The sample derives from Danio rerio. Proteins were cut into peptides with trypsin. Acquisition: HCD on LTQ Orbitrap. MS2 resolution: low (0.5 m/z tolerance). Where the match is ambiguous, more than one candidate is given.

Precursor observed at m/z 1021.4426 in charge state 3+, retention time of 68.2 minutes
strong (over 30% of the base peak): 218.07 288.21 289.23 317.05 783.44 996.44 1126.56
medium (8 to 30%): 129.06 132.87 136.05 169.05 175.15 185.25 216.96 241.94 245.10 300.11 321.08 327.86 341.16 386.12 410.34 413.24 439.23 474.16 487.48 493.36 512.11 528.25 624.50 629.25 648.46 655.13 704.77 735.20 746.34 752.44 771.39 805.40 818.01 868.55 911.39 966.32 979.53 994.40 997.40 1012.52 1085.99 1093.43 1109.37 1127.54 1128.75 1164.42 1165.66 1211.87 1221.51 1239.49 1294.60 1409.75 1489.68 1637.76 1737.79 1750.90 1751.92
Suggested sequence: C(cam)GVPFSC(cam)C(cam)TKDPAEDVINTQC(cam)GYDIR (almost certain, 99%)
Chemical formula: C126H196N36O45S4 | Error: +0.7 ppm | Intensity explained: 46% | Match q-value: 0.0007 | Source protein: Tetraspanin (tspan5b, Q5PR95)
Fragment ions:
y2 288.21
b2 218.07
b3 317.05
y9 1126.56
y6 783.44
y10 1239.49
y8 1012.52
Imm-Y 136.05
y15 M+1 1751.92
y1 175.15
y15 1750.90
y8-18 994.40
y9 M+1 1127.54
y19^3+ 752.44
b11-18 1294.60
y3-17 or a4 386.12
b12 1409.75
b6 648.46
y10-18 1221.51
b14^2+ 805.40
y7 911.39